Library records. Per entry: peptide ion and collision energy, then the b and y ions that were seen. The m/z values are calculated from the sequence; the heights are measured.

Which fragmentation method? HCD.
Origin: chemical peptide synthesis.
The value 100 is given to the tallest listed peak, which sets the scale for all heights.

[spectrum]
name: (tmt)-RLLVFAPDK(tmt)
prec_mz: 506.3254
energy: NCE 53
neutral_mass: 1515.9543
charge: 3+
Ion m/z	Int.	label
193.639	70	b_1²⁺
250.181	23	b_2²⁺
294.681	7	y_3²⁺
306.723	31	b_3²⁺
356.258	14	b_4²⁺
376.276	100	y_1
386.271	44	b_1
429.792	6	b_5²⁺
491.303	56	y_2
499.355	15	b_2
588.355	27	y_3
612.439	26	b_3
659.393	4	y_4
711.508	13	b_4
858.576	3	b_5

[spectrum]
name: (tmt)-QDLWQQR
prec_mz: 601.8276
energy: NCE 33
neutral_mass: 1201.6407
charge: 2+
Ion m/z	Int.	label
175.119	69	y_1
303.178	10	y_2
358.229	29	b_1
431.236	7	y_3
473.256	100	b_2
586.340	57	b_3
617.315	11	y_4
730.399	53	y_5
772.419	27	b_4
845.426	14	y_6
900.478	18	b_5
1028.536	9	b_6

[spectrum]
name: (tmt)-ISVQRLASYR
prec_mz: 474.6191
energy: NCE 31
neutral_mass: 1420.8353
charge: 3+
Ion m/z	Int.	label
175.119	98	y_1
305.171	5	y_5²⁺
338.182	8	y_2
343.254	18	b_1
383.222	6	y_6²⁺
407.261	82	b_5²⁺
425.214	40	y_3
430.286	53	b_2
463.803	12	b_6²⁺
496.251	91	y_4
499.321	31	b_7²⁺
529.355	86	b_3
540.301	45	y_9²⁺
542.837	99	b_8²⁺
609.336	95	y_5
624.369	100	b_9²⁺
657.413	21	b_4

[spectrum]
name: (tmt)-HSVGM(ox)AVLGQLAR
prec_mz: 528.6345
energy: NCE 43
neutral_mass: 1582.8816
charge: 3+
Ion m/z	Int.	label
175.119	35	y_1
184.118	4	b_1²⁺
227.634	10	b_2²⁺
246.156	8	y_2
277.168	4	b_3²⁺
305.679	100	b_4²⁺
359.240	4	y_3
367.229	41	b_1
379.197	85	b_5²⁺
414.715	12	b_6²⁺
454.261	45	b_2
464.250	1	b_7²⁺
487.299	7	y_4
544.320	62	y_5
553.330	18	b_3
609.337	3	y_12²⁺
610.351	67	b_4
657.404	79	y_6
756.473	15	y_7
827.510	14	y_8
828.424	5	b_6

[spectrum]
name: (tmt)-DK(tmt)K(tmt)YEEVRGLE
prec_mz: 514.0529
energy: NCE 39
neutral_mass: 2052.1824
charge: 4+
Ion m/z	Int.	label
148.060	42	y_1
261.145	7	y_2
345.197	41	b_1
351.731	10	b_2²⁺
353.909	8	b_3³⁺
408.264	7	b_4³⁺
451.278	33	b_5³⁺
474.267	6	y_4
494.292	100	b_6³⁺
527.315	47	b_7³⁺
570.338	33	y_10³⁺
573.336	62	y_5
598.356	11	b_9³⁺
676.375	11	y_9²⁺
702.378	18	y_6
740.934	11	b_6²⁺
790.469	9	b_7²⁺
831.421	10	y_7
994.484	9	y_8

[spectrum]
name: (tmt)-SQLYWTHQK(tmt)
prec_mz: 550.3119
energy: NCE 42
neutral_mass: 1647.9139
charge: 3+
Ion m/z	Int.	label
317.202	14	b_1
321.200	29	y_3²⁺
371.724	5	y_4²⁺
376.276	84	y_1
445.261	89	b_2
504.334	96	y_2
558.345	100	b_3
641.393	35	y_3
721.408	68	b_4
742.441	18	y_4
907.488	12	b_5
928.520	4	y_5
1008.535	7	b_6

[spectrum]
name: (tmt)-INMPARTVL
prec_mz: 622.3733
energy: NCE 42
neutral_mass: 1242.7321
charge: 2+
Ion m/z	Int.	label
132.102	6	y_1
231.170	22	y_2
280.182	3	y_5²⁺
343.254	40	b_1
456.768	28	b_6²⁺
457.297	80	b_2
488.319	6	y_4
507.292	8	b_7²⁺
556.826	5	b_8²⁺
559.356	3	y_5
588.338	100	b_3
656.409	26	y_6
685.390	5	b_4
756.428	25	b_5
787.449	10	y_7
901.492	29	y_8

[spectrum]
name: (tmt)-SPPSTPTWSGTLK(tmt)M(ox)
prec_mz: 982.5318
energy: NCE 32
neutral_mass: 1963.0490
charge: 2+
Ion m/z	Int.	label
317.202	54	b_1
414.255	2	b_2
523.311	6	y_2
598.340	8	b_4
633.342	2	y_9²⁺
636.395	1	y_3
699.387	24	b_5
737.443	1	y_4
775.908	3	y_12²⁺
794.464	4	y_5
824.434	100	y_13²⁺
881.496	6	y_6
897.488	4	b_7
900.009	31	b_13²⁺
1067.576	2	y_7
1083.567	3	b_8
1170.599	2	b_9
1265.676	11	y_9
1328.668	1	b_11
1366.724	2	y_10
1453.756	1	y_11
1550.809	1	y_12
1647.861	4	y_13

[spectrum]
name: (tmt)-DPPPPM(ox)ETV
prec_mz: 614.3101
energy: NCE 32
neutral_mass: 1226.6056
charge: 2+
Ion m/z	Int.	label
118.086	11	y_1
219.134	39	y_2
345.197	51	b_1
348.177	6	y_3
442.250	100	b_2
539.303	48	b_3
636.355	30	b_4
689.317	6	y_6
880.444	31	b_6
1009.486	15	b_7

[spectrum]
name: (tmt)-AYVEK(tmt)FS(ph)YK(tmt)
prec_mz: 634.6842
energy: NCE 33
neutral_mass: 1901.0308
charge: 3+
Ion m/z	Int.	label
301.207	60	b_1
376.276	69	y_1
464.271	35	b_2
525.323	61	b_5²⁺
539.339	100	y_2
563.339	27	b_3
598.858	58	b_6²⁺
670.357	6	y_6²⁺
692.382	39	b_4
706.337	7	y_3
719.891	4	y_7²⁺

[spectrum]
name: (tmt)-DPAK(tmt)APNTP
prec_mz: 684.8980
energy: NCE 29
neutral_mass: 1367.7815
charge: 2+
Ion m/z	Int.	label
116.071	1	y_1
217.118	2	y_2
345.197	58	b_1
428.214	7	y_4
435.776	9	b_4²⁺
471.295	24	b_5²⁺
499.251	3	y_5
512.803	6	y_8²⁺
519.821	3	b_6²⁺
576.843	33	b_7²⁺
627.366	100	b_8²⁺
856.509	1	y_6
870.545	4	b_4
941.582	8	b_5
1024.599	23	y_8